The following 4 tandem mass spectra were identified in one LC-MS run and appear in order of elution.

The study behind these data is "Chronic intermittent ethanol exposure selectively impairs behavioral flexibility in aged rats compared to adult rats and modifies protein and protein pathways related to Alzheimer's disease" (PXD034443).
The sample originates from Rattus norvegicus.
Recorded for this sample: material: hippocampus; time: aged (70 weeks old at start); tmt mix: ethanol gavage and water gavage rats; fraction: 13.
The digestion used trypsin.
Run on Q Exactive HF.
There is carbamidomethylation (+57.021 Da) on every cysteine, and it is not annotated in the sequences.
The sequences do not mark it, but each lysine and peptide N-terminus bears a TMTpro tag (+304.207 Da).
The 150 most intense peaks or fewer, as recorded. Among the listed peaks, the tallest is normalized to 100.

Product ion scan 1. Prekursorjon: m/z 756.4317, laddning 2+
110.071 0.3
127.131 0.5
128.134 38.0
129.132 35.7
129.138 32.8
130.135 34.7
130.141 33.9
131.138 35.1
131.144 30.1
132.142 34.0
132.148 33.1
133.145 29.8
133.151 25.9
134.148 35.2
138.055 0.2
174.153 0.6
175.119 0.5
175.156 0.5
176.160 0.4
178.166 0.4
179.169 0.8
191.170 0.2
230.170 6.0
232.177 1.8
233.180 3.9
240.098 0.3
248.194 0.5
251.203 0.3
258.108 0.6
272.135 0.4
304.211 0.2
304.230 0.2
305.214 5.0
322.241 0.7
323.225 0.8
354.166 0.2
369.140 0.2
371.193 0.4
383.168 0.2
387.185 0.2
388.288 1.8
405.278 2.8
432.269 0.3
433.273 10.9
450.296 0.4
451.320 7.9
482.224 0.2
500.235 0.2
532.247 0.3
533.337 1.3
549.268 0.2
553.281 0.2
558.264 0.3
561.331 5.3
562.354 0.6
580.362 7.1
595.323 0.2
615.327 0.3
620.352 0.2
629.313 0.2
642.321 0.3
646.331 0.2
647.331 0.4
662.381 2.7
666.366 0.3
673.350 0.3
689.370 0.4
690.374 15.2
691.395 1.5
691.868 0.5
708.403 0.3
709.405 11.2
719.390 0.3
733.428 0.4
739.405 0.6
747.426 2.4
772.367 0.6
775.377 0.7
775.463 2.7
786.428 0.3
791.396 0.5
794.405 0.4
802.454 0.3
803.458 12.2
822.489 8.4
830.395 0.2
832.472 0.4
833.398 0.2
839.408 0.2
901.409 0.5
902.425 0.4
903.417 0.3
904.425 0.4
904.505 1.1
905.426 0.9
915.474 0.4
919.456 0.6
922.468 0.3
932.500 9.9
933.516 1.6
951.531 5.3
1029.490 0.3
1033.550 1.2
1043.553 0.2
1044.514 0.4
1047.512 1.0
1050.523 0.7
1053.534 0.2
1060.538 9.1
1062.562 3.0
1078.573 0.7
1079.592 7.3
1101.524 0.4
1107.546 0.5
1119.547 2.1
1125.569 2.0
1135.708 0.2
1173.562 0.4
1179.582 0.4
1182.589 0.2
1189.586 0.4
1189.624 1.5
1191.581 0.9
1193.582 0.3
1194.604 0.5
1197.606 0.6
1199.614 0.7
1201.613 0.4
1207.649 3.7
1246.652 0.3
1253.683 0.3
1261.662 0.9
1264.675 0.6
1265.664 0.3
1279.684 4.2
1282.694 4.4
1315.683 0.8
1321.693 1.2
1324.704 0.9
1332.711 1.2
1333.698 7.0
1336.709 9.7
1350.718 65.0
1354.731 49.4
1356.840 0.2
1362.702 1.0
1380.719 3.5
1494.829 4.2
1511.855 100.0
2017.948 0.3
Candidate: QQEIEEK
Estimated confidence: very high
Also possible: none close
Theoretical neutral mass: 1510.8488 Da
Precursor error: +0.0 ppm
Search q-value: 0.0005
Protein's organism: Rattus norvegicus
Precursor neutral mass: 1510.849 Da
Ion assignments: 127.131 is reporter ion | 128.134 is reporter ion | 129.132 is reporter ion | 129.138 is reporter ion | 130.135 is reporter ion | 130.141 is reporter ion | 131.138 is reporter ion | 131.144 is reporter ion | 132.142 is reporter ion | 132.148 is reporter ion | 133.145 is reporter ion | 133.151 is reporter ion | 134.148 is reporter ion | 305.214 is tag ion | 371.193 is int. QEI | 405.278 is a1+ | 433.273 is b1+ | 451.320 is y1+ | 500.235 is int. QEIE | 533.337 is a2+ | 561.331 is b2+ | 562.354 is y2-H2O+ | 580.362 is y2+ | 662.381 is a3+ | 673.350 is b3-NH3+ | 690.374 is b3+ | 691.395 is y3-H2O+ | 709.405 is y3+ | 747.426 is precursor-H2O++ | 775.463 is a4+ | 786.428 is b4-NH3+ | 803.458 is b4+ | 822.489 is y4+ | 904.505 is a5+ | 915.474 is b5-NH3+ | 932.500 is b5+ | 933.516 is y5-H2O+ | 951.531 is y5+ | 1044.514 is b6-NH3+ | 1062.562 is y6-NH3+ | 1079.592 is y6+ | 1511.855 is precursor+

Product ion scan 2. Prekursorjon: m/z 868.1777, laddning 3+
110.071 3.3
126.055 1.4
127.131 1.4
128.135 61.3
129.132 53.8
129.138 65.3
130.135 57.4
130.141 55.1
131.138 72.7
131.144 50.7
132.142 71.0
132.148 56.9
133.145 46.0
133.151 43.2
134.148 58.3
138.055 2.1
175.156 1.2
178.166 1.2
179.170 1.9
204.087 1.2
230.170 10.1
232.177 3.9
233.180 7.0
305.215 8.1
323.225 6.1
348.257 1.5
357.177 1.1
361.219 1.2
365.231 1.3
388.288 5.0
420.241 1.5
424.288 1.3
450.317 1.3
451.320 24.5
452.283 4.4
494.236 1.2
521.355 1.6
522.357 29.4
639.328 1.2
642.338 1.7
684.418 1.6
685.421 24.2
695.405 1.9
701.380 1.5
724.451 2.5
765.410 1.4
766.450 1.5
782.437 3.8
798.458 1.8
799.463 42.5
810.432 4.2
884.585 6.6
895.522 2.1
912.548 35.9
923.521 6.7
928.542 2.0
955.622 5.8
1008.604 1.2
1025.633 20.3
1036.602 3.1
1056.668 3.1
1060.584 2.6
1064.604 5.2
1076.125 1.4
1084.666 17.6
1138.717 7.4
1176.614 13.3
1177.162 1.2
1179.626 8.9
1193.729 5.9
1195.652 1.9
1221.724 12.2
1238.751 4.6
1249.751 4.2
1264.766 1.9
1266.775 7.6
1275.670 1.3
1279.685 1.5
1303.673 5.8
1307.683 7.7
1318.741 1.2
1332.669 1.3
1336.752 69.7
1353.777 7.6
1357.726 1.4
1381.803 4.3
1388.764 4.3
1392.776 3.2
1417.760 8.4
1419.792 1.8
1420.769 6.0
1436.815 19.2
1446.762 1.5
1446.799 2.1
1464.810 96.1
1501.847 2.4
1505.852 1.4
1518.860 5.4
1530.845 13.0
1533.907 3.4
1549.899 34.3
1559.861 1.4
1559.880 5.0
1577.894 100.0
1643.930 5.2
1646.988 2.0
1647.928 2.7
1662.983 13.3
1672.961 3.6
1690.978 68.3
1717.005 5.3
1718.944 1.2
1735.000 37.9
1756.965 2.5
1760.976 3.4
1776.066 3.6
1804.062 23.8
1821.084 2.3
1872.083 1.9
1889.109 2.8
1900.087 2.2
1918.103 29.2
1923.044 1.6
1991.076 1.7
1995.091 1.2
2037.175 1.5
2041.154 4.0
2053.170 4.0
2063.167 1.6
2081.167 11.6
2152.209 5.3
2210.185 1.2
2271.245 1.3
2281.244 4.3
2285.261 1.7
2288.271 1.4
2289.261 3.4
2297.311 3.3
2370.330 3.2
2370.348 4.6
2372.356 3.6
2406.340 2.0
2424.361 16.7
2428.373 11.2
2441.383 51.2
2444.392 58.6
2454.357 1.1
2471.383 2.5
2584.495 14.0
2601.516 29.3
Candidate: FKAEHDQLLLNYAK
Estimated confidence: very high
Also possible: none close
Theoretical neutral mass: 2601.5100 Da
Precursor error: +0.5 ppm
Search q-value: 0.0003
Precursor neutral mass: 2601.511 Da
Ion assignments: 110.071 is imm. H | 127.131 is reporter ion | 128.135 is reporter ion | 129.132 is reporter ion | 129.138 is reporter ion | 130.135 is reporter ion | 130.141 is reporter ion | 131.138 is reporter ion | 131.144 is reporter ion | 132.142 is reporter ion | 132.148 is reporter ion | 133.145 is reporter ion | 133.151 is reporter ion | 134.148 is reporter ion | 305.215 is tag ion | 357.177 is int. DQL | 424.288 is a1+ | 451.320 is y1+ | 452.283 is b1+ | 494.236 is int. HDQL | 522.357 is y2+ | 685.421 is y3+ | 782.437 is y4-NH3+ | 799.463 is y4+ | 884.585 is b2+ | 895.522 is y5-NH3+ | 912.548 is y5+ | 955.622 is b3+ | 1008.604 is y6-NH3+ | 1025.633 is y6+ | 1056.668 is a4+ | 1076.125 is y13++ | 1084.666 is b4+ | 1138.717 is y7+ | 1193.729 is a5+ | 1221.724 is b5+ | 1249.751 is y8-NH3+ | 1266.775 is y8+ | 1318.741 is b6-H2O+ | 1336.752 is b6+ | 1381.803 is y9+ | 1436.815 is a7+ | 1446.799 is b7-H2O+ | 1464.810 is b7+ | 1501.847 is y10-NH3+ | 1518.860 is y10+ | 1549.899 is a8+ | 1559.880 is b8-H2O+ | 1577.894 is b8+ | 1662.983 is a9+ | 1672.961 is b9-H2O+ | 1690.978 is b9+ | 1718.944 is y12+ | 1776.066 is a10+ | 1804.062 is b10+ | 1900.087 is b11-H2O+ | 1918.103 is b11+ | 2053.170 is a12+ | 2063.167 is b12-H2O+ | 2081.167 is b12+ | 2152.209 is b13+

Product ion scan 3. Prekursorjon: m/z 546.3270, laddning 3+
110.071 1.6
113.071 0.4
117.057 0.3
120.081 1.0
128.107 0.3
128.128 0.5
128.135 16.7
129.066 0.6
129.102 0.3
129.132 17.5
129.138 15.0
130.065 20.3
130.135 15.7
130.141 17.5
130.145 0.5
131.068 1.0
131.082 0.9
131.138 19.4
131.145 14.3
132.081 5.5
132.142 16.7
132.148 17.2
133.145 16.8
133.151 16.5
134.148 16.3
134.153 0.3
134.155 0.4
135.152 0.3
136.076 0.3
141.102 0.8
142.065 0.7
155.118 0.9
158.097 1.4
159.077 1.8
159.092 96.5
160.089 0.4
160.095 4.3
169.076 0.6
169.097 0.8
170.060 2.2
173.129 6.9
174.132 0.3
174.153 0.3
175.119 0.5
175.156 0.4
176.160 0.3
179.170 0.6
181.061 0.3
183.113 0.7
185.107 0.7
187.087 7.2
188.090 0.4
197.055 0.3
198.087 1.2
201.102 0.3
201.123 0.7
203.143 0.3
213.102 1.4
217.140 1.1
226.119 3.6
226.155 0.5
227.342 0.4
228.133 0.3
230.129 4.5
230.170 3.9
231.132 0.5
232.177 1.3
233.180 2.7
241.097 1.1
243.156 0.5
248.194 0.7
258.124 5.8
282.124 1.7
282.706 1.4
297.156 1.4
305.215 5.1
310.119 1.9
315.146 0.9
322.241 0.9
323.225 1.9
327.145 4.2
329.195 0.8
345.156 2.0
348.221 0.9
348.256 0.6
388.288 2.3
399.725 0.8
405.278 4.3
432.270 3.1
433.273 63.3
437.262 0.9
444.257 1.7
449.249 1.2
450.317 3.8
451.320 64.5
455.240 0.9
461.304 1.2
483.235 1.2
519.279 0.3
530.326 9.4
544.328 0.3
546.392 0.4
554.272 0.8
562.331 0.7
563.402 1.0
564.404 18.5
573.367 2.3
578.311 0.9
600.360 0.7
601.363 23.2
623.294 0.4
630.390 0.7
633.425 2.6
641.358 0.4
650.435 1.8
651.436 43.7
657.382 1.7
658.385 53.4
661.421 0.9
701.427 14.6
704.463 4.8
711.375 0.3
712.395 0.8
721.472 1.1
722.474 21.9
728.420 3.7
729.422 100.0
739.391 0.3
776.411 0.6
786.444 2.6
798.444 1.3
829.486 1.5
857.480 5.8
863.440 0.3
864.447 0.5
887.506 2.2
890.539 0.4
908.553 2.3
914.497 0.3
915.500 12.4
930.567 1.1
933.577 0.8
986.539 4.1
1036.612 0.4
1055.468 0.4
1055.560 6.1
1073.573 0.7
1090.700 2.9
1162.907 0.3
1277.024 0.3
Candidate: QPAGAWASIK
Estimated confidence: very high
Also possible: none close
Theoretical neutral mass: 1635.9594 Da
Precursor error: -0.1 ppm
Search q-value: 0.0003
Protein's organism: Rattus norvegicus
Precursor neutral mass: 1635.959 Da
Ion assignments: 128.128 is reporter ion | 128.135 is reporter ion | 129.066 is int. AG | 129.132 is reporter ion | 129.138 is reporter ion | 130.135 is reporter ion | 130.141 is reporter ion | 130.145 is reporter ion | 131.082 is int. AS-CO | 131.138 is reporter ion | 131.145 is reporter ion | 132.142 is reporter ion | 132.148 is reporter ion | 133.145 is reporter ion | 133.151 is reporter ion | 134.148 is reporter ion | 134.153 is reporter ion | 134.155 is reporter ion | 135.152 is reporter ion | 141.102 is int. PA-CO | 159.077 is int. AS | 159.092 is imm. W | 160.095 is imm. W 13C | 169.097 is int. PA | 173.129 is int. SI-CO | 174.132 is int. SI-CO 13C | 183.113 is int. SI-H2O | 201.123 is int. SI | 226.119 is int. PAG | 230.129 is int. AW-CO | 231.132 is int. AW-CO 13C | 258.124 is int. AW | 282.706 is y2++ | 297.156 is int. PAGA | 305.215 is tag ion | 315.146 is int. GAW | 327.145 is int. WAS-H2O | 345.156 is int. WAS | 405.278 is a1+ | 433.273 is b1+ | 451.320 is y1+ | 483.235 is int. PAGAW | 530.326 is b2+ | 546.392 is y2-H2O+ | 554.272 is int. PAGAWA | 564.404 is y2+ | 573.367 is a3+ | 601.363 is b3+ | 630.390 is a4+ | 633.425 is y3-H2O+ | 641.358 is b4-NH3+ | 651.436 is y3+ | 658.385 is b4+ | 701.427 is a5+ | 704.463 is y4-H2O+ | 712.395 is b5-NH3+ | 722.474 is y4+ | 729.422 is b5+ | 887.506 is a6+ | 890.539 is y5-H2O+ | 908.553 is y5+ | 915.500 is b6+ | 986.539 is b7+ | 1036.612 is y7+ | 1055.560 is b8-H2O+ | 1073.573 is b8+

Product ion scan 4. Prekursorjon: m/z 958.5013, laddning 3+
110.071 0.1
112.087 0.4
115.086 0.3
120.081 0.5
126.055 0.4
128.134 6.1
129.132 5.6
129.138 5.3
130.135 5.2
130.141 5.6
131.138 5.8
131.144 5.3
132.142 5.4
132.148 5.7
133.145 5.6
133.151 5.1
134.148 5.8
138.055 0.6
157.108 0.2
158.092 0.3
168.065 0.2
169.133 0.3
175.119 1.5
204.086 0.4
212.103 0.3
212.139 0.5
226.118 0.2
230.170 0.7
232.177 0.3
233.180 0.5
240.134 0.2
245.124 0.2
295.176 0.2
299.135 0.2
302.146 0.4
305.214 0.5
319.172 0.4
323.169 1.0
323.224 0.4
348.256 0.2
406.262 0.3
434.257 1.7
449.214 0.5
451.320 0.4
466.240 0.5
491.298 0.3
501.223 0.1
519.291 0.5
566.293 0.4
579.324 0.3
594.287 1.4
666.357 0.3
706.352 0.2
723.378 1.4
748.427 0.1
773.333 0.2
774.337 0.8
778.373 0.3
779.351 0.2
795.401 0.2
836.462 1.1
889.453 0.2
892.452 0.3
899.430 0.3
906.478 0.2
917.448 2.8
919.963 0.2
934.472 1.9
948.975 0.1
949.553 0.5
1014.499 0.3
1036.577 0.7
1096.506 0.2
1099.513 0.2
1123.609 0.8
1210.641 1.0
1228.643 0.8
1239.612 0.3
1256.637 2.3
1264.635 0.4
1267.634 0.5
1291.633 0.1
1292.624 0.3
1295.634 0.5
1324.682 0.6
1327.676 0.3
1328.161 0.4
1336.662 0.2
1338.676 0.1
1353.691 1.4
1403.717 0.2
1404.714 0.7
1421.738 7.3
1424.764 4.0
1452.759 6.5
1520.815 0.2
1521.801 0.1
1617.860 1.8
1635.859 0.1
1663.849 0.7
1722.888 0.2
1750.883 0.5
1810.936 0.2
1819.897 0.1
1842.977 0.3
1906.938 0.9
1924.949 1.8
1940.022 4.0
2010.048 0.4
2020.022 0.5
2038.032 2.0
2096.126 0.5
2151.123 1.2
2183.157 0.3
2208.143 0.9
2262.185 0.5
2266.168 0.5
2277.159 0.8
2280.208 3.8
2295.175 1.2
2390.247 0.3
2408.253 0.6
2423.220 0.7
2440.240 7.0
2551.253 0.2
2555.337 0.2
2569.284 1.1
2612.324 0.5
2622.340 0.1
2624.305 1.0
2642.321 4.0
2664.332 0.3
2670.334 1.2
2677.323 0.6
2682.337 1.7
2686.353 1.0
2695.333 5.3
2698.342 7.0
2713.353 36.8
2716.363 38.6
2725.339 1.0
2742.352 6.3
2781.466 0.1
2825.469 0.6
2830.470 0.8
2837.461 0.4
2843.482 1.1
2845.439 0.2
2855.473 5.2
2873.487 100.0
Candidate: ECPSRPPQPVPNSSSLLGSLFGSR
Estimated confidence: high
Also possible: none close
Theoretical neutral mass: 2872.4826 Da
Precursor error: -0.2 ppm
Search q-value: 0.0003
Protein's organism: Rattus norvegicus
Precursor neutral mass: 2872.482 Da
Ion assignments: 112.087 is imm. R-NH3 | 120.081 is imm. F | 128.134 is reporter ion | 129.132 is reporter ion | 129.138 is reporter ion | 130.135 is reporter ion | 130.141 is reporter ion | 131.138 is reporter ion | 131.144 is reporter ion | 132.142 is reporter ion | 132.148 is reporter ion | 133.145 is reporter ion | 133.151 is reporter ion | 134.148 is reporter ion | 157.108 is y1-H2O+ | 158.092 is y1-NH3+ | 175.119 is y1+ | 245.124 is y2-NH3+ | 299.135 is int. PNS | 302.146 is y3-NH3+ | 305.214 is tag ion | 319.172 is y3+ | 323.169 is int. PPQ | 406.262 is a1+ | 434.257 is b1+ | 449.214 is y4-NH3+ | 466.240 is y4+ | 501.223 is int. CPSR | 519.291 is int. PPQPV | 566.293 is a2+ | 579.324 is y5+ | 594.287 is b2+ | 666.357 is y6+ | 706.352 is y7-NH3+ | 723.378 is y7+ | 778.373 is b4+ | 836.462 is y8+ | 906.478 is a5+ | 917.448 is b5-NH3+ | 934.472 is b5+ | 949.553 is y9+ | 1014.499 is b6-NH3+ | 1036.577 is y10+ | 1123.609 is y11+ | 1210.641 is y12+ | 1228.643 is a8+ | 1239.612 is b8-NH3+ | 1256.637 is b8+ | 1324.682 is y13+ | 1336.662 is b9-NH3+ | 1353.691 is b9+ | 1403.717 is y14-H2O+ | 1404.714 is y14-NH3+ | 1421.738 is y14+ | 1424.764 is a10+ | 1452.759 is b10+ | 1520.815 is y15+ | 1617.860 is y16+ | 1635.859 is a12+ | 1663.849 is b12+ | 1722.888 is a13+ | 1750.883 is b13+ | 1819.897 is b14-H2O+ | 1842.977 is y18+ | 1906.938 is b15-H2O+ | 1924.949 is b15+ | 1940.022 is y19+ | 2010.048 is a16+ | 2020.022 is b16-H2O+ | 2038.032 is b16+ | 2096.126 is y20+ | 2151.123 is b17+ | 2183.157 is y21+ | 2208.143 is b18+ | 2262.185 is y22-H2O+ | 2277.159 is b19-H2O+ | 2280.208 is y22+ | 2295.175 is b19+ | 2390.247 is b20-H2O+ | 2408.253 is b20+ | 2423.220 is y23-NH3+ | 2440.240 is y23+ | 2555.337 is b21+ | 2612.324 is b22+ | 2682.337 is b23-NH3+ | 2873.487 is precursor+